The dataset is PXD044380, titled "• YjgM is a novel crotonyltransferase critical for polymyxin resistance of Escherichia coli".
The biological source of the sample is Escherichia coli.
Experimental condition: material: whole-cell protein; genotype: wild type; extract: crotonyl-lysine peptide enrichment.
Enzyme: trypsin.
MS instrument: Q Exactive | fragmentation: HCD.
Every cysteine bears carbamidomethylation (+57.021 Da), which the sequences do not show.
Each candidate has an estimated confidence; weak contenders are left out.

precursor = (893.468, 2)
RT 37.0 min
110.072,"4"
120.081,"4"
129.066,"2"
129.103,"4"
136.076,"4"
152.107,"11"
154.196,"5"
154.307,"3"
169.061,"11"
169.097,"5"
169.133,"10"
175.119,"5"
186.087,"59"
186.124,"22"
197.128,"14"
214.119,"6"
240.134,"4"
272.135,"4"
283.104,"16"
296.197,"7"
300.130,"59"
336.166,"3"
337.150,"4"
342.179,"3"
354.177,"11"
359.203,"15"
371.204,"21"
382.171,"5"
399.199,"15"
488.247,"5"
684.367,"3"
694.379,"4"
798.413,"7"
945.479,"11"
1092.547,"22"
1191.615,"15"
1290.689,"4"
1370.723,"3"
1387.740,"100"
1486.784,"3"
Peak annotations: 175.12 [y1] | 359.20 [y3] | 488.25 [y4] | 684.37 [y5] | 798.41 [y6] | 945.48 [y7] | 1092.55 [y8] | 1191.62 [y9] | 1290.69 [y10] | 1387.74 [y11] | 186.09 [b2] | 300.13 [b3] | 399.20 [b4] | 342.18 [y3-17] | 169.06 [b2-17] | 283.10 [b3-17] | 382.17 [b4-17] | 272.14 [a3] | 371.20 [a4] | 169.13 [internal VP-28] | 186.12 [internal NV-28] | 197.13 [internal VP] | 214.12 [internal NV] | 296.20 [internal VPV] | 120.08 [immonium F]
Best match: GQNVPVVFFNK[Crotonyl]EPSR
Certainty: 0.99
Modifications: crotonylation on K11
Formula: C82H124N22O23
Theoretical neutral mass: 1784.9210 Da
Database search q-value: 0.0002
Protein: D-galactose/methyl-galactoside binding periplasmic protein MglB (mglB, P0AEE5)
Location: 105-119
Protein's organism: Escherichia coli
Observed mass: 1784.921 Da
Order not shown by the fragments: G1-Q2, P13-S14